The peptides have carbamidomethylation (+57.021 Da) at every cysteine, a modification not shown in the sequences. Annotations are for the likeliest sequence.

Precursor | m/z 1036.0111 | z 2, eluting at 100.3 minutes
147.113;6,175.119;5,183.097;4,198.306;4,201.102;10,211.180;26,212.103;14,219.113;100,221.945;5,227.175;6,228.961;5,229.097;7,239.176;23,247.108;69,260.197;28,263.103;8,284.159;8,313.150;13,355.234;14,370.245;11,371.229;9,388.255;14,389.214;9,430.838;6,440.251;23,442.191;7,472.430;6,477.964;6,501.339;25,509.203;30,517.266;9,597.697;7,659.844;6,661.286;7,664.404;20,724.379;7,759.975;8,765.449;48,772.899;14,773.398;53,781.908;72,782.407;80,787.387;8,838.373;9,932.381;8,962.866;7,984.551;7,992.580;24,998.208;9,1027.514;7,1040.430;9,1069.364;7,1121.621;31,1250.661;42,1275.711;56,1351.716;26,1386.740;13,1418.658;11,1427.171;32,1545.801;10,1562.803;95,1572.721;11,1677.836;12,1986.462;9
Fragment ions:
* 147.113 = y1
* 260.197 = y2
* 388.255 = y3
* 501.339 = y4
* 664.404 = y5
* 765.449 = y6
* 992.580 = y8
* 1121.621 = y9
* 1250.661 = y10
* 1351.716 = y11
* 1562.803 = y13
* 781.908 = y13 2+
* 1677.836 = y14
* 247.108 = b2
* 509.203 = b4
* 370.245 = y3-H2O
* 371.229 = y3-NH3
* 724.379 = y12-H2O 2+
* 772.899 = y13-H2O 2+
* 773.398 = y13-NH3 2+
* 229.097 = b2-H2O
* 932.381 = b8-H2O
* 219.113 = a2
* 212.103 = PN internal
* 263.103 = FD internal
* 313.150 = PNT internal
* 355.234 = LQL internal
* 442.191 = PNTE internal
* 782.407 = y13 2+ iso1
Interpretation: [Acetyl]-GFFDPNTEENLTYLQLK
Conf.: confident
Share of listed intensity explained: 69% | Protein match: Desmoplakin (DSP, P15924) | Position in protein: 2414-2430 | Species: Homo sapiens | Order not fixed by the main ion series: G1-F2, P5-N6, N10-L11

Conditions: The sample derives from Homo sapiens. Experimental condition: strain: A549; material: cells; treatment: TNF-alpha; extract: FLAG-TNF receptor complex pull-down, in-gel digestion; method: SILAC labelling; fraction: 7. Enzymatic digestion was performed using trypsin. The experiment used HCD for fragmentation.